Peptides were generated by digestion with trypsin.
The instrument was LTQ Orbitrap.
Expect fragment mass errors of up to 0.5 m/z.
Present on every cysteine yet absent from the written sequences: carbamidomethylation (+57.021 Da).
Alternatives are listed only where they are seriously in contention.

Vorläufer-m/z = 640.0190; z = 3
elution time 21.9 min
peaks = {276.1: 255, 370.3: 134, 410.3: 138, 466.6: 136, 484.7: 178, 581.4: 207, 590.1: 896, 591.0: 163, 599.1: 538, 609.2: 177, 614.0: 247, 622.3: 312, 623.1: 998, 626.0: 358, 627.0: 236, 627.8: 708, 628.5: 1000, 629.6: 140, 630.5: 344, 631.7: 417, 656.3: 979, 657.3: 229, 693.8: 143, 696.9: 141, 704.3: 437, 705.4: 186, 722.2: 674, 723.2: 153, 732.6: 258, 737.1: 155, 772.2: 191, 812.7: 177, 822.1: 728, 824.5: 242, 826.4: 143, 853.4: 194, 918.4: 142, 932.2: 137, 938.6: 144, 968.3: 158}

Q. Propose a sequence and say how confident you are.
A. DHALATLPIDNTPLAVTR 99%

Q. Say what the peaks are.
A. 276.1: y2; 656.3: y6; 599.1: y11++; 609.2: b6; 722.2: b7; 410.3: b8++; 466.6: b9++; 581.4: b11++; 631.7: b12++; 737.1: b14++; 772.2: b15++; 822.1: b16++; 853.4: y8-H2O; 696.9: y13-H2O++; 732.6: y14-H2O++; 704.3: b7-H2O; 657.3: y6 isotope; 705.4: b7-H2O isotope; 723.2: b7 isotope

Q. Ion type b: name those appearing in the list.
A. b6, b7, b8, b9, b11, b12, b14, b15 and b16.